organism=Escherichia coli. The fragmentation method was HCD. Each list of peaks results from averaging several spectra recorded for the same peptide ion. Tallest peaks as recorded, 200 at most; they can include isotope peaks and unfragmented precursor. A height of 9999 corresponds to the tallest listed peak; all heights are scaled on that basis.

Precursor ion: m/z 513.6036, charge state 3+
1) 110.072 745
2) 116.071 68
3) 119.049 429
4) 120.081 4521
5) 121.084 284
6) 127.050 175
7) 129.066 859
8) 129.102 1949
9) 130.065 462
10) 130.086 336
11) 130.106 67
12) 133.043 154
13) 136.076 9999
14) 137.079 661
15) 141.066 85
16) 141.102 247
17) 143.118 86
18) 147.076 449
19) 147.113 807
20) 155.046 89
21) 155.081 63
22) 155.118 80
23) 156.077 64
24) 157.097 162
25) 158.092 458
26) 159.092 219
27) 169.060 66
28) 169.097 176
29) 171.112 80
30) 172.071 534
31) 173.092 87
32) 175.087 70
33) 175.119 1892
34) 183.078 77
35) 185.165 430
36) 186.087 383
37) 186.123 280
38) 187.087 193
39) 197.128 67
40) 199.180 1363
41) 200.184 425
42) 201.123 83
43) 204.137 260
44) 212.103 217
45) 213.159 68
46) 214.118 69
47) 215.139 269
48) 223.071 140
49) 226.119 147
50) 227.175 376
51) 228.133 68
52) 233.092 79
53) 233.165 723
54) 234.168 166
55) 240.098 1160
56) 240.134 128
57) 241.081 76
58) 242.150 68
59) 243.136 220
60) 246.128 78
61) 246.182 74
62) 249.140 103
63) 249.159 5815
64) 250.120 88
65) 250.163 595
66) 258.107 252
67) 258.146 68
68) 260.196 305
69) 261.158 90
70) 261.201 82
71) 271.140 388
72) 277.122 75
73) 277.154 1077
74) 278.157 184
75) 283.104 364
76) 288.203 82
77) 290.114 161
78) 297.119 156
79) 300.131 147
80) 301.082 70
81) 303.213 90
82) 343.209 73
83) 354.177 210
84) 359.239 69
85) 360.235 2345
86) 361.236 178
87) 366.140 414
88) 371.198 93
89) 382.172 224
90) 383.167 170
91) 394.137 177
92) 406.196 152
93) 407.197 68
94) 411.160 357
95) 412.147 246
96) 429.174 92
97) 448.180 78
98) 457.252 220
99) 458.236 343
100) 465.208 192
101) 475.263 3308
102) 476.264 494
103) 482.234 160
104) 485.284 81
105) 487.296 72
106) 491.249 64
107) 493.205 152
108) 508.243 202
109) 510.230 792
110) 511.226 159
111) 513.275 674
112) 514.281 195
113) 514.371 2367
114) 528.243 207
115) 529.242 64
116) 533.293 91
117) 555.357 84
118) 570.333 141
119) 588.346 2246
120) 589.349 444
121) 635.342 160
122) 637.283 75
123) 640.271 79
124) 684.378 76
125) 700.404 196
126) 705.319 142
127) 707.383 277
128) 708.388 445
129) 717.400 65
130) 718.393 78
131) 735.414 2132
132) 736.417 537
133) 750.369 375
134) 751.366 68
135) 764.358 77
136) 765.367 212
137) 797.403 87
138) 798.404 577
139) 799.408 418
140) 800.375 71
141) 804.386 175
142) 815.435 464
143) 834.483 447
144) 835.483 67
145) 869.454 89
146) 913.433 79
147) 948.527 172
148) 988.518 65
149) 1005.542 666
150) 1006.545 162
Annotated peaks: 120.081: immonium F; 121.084: immonium F M+1; 136.076: immonium Y; 137.079: immonium Y M+1; 158.092: y1-NH3+; 172.071: internal-GN; 175.119: y1+; 186.087: internal-QG; 186.123: internal-GK; 214.118: internal-NV; 215.139: internal-IE-CO; 233.165: internal-FL-CO; 234.168: internal-FL-CO M+1; 240.098: internal-EQ-H2O; 243.136: internal-IE; 249.159: a2+; 250.163: a2+ M+1; 258.107: internal-EQ; 261.158: internal-FL; 271.140: internal-GNV; 277.154: b2+; 278.157: b2+ M+1; 300.131: internal-QGN; 303.213: y2+; 343.209: y3-NH3+; 360.235: y3+; 361.236: y3+ M+1; 371.198: internal-IEQ; 406.196: b3+; 407.197: b3+ M+1; 429.174: internal-EQGN; 457.252: y4-H2O+; 458.236: y4-NH3+; 475.263: y4+; 476.264: y4+ M+1; 588.346: y5+; 589.349: y5+ M+1; 705.319: b6+; 718.393: y6-NH3+; 735.414: y6+; 736.417: y6+ M+1; 804.386: b7+; 834.483: y7+; 835.483: y7+ M+1; 948.527: y8+; 988.518: y9-NH3+; 1005.542: y9+; 1006.545: y9+ M+1
Top hit: YIEQGNVFLN(+0.98)GKR
Confidence: 0.99
Competing matches: none
Calculated monoisotopic mass: 1537.7889 Da
Backbone bonds with an ion: 11 of 12
Species: Escherichia coli
Stretches of unproven order: Y1-I2